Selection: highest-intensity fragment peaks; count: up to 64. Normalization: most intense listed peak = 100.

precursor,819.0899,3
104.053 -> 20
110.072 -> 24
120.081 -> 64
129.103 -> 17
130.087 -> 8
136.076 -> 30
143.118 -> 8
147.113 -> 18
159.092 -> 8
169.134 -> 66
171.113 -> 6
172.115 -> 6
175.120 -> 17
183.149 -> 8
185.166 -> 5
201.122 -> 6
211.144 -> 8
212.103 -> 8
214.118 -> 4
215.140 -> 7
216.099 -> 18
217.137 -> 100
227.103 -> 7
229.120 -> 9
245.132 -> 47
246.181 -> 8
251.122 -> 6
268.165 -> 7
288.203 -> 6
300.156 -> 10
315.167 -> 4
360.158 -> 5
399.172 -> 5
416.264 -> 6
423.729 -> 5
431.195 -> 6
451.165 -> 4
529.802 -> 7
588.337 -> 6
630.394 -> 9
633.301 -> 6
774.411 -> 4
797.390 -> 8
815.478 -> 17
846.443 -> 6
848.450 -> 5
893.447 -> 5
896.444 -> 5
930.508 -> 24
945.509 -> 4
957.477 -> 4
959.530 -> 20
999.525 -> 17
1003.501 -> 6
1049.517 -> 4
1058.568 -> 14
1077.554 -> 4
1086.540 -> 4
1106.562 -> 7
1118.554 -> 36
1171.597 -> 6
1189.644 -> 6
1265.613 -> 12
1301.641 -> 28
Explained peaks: y1 +K 147.113; y2 +V 246.181; y5 +QDV 588.337; y6 +W 774.411; y8 +PQ 999.525; y9 +S 1086.540; y12 +GSA 1301.641; y19++ 1049.517; y21++ +ML 1171.597; b2 +IM 245.132; y1-H2O 129.103; y1-NH3 130.087; a2 217.137; internal AV-CO 143.118; internal AV 171.113; internal LD-CO 201.122; internal GSA 216.099; internal LD 229.120; internal LDA 300.156; internal MLD 360.158; internal MLDA 431.195; imm. M 104.053; imm. H 110.072; imm. F 120.081; imm. W 159.092
Sequence: IMLDAVFNHIGSASPQWQDVVK
Chance of being right: 90%
Other contenders: none
Modified residues: none; Formula: C111H171N29O32S; Theoretical neutral mass: 2454.2366 Da; Error: +4.6 ppm; Matched intensity: 52%; Bond coverage: 10 of 21; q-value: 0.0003; Neutral mass: 2454.248 Da

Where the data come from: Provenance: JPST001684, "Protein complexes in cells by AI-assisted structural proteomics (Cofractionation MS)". The sample derives from Bacillus subtilis subsp. subtilis str. 168. Conditions of this sample: strain: 168. Digestion: trypsin. Recorded on Q Exactive.